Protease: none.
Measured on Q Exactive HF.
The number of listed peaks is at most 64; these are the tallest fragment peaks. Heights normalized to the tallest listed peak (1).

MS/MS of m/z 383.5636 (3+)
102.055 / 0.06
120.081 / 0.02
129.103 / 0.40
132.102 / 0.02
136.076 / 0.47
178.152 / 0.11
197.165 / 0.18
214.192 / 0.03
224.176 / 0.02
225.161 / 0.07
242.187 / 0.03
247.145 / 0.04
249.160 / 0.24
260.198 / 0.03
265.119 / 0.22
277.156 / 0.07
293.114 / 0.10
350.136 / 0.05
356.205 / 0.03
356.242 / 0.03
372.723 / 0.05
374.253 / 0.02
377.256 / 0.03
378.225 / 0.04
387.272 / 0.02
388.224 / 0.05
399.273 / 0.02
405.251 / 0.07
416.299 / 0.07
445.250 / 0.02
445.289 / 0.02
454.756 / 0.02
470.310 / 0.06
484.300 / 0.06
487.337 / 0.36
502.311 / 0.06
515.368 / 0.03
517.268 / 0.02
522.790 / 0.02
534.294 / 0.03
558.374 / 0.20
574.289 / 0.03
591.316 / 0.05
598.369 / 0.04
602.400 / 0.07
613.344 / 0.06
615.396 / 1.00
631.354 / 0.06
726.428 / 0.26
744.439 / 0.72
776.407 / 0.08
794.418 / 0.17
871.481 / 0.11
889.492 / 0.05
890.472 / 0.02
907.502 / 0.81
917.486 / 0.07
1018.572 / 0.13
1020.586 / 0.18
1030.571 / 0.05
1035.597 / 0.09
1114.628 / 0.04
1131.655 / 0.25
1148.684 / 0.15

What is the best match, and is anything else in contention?
#1 KIYEGAARKL (prob. 99%)

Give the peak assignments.
615.396 [y6] | 907.502 [y8] | 744.439 [y7] | 136.076 [imm(Y)] | 487.337 [y4] | 726.428 [y7-H2O] | 249.160 [int. IY-CO] | 265.119 [int. YE-CO] | 558.374 [y5] | 1020.586 [y9] | 1148.684 [precursor] | 871.481 [b8-H2O] | 293.114 [int. YE] | 277.156 [int. IY] | 416.299 [y3] | 405.251 [b3] | 225.161 [b2-NH3] | 102.055 [imm(E)] | 470.310 [y4-NH3] | 388.224 [b3-NH3] | 372.723 [y7++] | 350.136 [int. YEG] | 591.316 [b5] | 889.492 [b8] | 598.369 [y6-NH3] | 356.242 [int. ARK] | 574.289 [b5-NH3] | 534.294 [b4] | 242.187 [b2] | 260.198 [y2] | 214.192 [a2] | 356.205 [int. GAAR] | 377.256 [a3] | 224.176 [b2-H2O] | 445.250 [b8++] | 890.472 [y8-NH3] | 517.268 [b4-NH3] | 132.102 [y1] | 399.273 [y3-NH3]

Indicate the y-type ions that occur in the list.
y1, y2, y3, y4, y5, y6, y7, y8 and y9.